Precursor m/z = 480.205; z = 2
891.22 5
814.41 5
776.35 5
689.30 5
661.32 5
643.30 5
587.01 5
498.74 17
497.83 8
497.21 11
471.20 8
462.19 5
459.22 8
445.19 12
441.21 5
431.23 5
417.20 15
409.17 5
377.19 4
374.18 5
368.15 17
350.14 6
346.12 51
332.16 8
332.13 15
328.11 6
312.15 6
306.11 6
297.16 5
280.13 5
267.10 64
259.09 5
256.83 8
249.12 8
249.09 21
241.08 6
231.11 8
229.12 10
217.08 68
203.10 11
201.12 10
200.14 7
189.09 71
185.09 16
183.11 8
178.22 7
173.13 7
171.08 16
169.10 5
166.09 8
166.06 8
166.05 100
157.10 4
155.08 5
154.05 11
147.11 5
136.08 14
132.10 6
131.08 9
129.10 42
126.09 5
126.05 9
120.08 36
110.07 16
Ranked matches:
  SEEVFTTM(ox) (confidence 0.99)
Calculated mass: 958.3954 Da
Bond coverage: 6 of 7
Source protein: Ubiquitin-protein ligase E3C (UBE3C, Q15386)
Protein positions: 418-425
Neutral mass: 958.395 Da
Ion assignments:
891.22 5 <none>
814.41 5 <none>
776.35 5 <b7-H2O>
689.30 5 <none>
661.32 5 <none>
643.30 5 <none>
587.01 5 <none>
498.74 17 <none>
497.83 8 <none>
497.21 11 <y4-H2O>
471.20 8 <precursor-H2O(2+)>
462.19 5 <none>
459.22 8 <none>
445.19 12 <b4>
441.21 5 <none>
431.23 5 <none>
417.20 15 <none>
409.17 5 <none>
377.19 4 <none>
374.18 5 <none>
368.15 17 <y3>
350.14 6 <y3-H2O>
346.12 51 <b3>
332.16 8 <none>
332.13 15 <none>
328.11 6 <b3-H2O>
312.15 6 <none>
306.11 6 <none>
297.16 5 <none>
280.13 5 <none>
267.10 64 <y2>
259.09 5 <int. EE>
256.83 8 <none>
249.12 8 <int. FT>
249.09 21 <y2-H2O>
241.08 6 <int. EE-H2O>
231.11 8 <int. FT-H2O>
229.12 10 <int. EV>
217.08 68 <b2>
203.10 11 <y2-CH4SO>
201.12 10 <int. EV-CO>
200.14 7 <none>
189.09 71 <a2>
185.09 16 <none>
183.11 8 <none>
178.22 7 <none>
173.13 7 <none>
171.08 16 <none>
169.10 5 <none>
166.09 8 <none>
166.06 8 <none>
166.05 100 <y1>
157.10 4 <none>
155.08 5 <none>
154.05 11 <none>
147.11 5 <none>
136.08 14 <none>
132.10 6 <none>
131.08 9 <none>
129.10 42 <none>
126.09 5 <none>
126.05 9 <none>
120.08 36 <immonium F>
110.07 16 <none>

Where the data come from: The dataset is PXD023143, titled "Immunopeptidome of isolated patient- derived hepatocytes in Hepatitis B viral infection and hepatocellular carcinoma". The sample was obtained from Homo sapiens. The sample: extract: HLA-I bound peptides (immunoprecipitation). Digestion: none; peptides measured without protease treatment. Tandem mass spectra were obtained on Orbitrap Fusion Lumos by means of HCD fragmentation.